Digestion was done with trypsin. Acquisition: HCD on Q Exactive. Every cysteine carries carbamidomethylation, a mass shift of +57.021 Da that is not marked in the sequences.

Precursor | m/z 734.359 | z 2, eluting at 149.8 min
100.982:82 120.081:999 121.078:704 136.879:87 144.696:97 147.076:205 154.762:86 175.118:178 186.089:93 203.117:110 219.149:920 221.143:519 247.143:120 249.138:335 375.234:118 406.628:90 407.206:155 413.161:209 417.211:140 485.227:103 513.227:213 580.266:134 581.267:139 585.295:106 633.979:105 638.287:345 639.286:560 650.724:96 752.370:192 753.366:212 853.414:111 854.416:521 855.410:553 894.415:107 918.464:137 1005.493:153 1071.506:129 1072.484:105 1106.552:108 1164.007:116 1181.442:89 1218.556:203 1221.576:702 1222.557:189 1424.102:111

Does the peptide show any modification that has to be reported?
No modification to report.

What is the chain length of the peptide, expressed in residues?
The peptide has 12 residues.

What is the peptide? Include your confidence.
FVDTSDEWISLR
Certainty: very high, 99%
Other candidates: nothing close

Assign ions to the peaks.
immonium F	120.081
y1	175.118
a2	219.149
b2	247.143
y3	375.234
y7	918.464
y8	1005.493
y9	1106.552
y10	1221.576